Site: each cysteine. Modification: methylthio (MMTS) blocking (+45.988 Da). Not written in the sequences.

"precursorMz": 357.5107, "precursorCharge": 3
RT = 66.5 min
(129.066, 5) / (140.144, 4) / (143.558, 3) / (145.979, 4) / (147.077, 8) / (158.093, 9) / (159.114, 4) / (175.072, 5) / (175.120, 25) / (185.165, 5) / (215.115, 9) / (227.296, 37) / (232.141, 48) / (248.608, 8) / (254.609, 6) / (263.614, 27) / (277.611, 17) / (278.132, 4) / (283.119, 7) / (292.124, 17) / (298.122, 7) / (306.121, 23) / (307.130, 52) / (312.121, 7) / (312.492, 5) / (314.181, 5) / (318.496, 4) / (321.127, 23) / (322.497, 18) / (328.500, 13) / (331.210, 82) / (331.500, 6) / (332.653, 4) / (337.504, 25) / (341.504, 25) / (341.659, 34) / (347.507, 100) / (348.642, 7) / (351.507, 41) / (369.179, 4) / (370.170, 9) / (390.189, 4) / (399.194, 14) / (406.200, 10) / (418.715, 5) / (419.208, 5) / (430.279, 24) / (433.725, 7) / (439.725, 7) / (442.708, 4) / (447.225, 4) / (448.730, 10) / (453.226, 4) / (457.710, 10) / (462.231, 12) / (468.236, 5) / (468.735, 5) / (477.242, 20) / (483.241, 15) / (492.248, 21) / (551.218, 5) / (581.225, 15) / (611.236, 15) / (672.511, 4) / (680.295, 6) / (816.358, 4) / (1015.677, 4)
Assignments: 175.120: y1 +R, 232.141: y2 +G, 331.210: y3 +V, 430.279: y4 +V, 399.194: y7^2 +LE(+37.95)S, 448.730: y8^2 +V, 492.248: y9^2 +S, 328.500: y9^3, 175.072: b2 +SS, 158.093: y1-NH3, 215.115: y2-NH3, 314.181: y3-NH3, 390.189: y7-H2O^2, 439.725: y8-H2O^2, 483.241: y9-H2O^2, 147.077: a2, 351.507: parent-H2O^3
Hits:
1) SSVLESVVGR with a calcium ion in place of two protons (+37.947 Da) (unlocalised) (highly likely)
Protein match: Phragmoplastin DRP1C (DRP1C, Q8LF21) | Location: 49-58 | Precursor neutral mass: 1069.510 Da

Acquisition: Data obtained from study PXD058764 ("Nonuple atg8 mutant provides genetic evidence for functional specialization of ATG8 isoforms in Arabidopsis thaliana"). The sample was obtained from Arabidopsis thaliana. Experimental condition: strain: Col-0; material: seedlings, 7-day-old; extract: streptavidin pull-down of biotinylated proteins, on-bead trypsin digest. Proteins were cut into peptides with trypsin. The peptide ions were fragmented by HCD; the mass spectrometer was Orbitrap Exploris 480.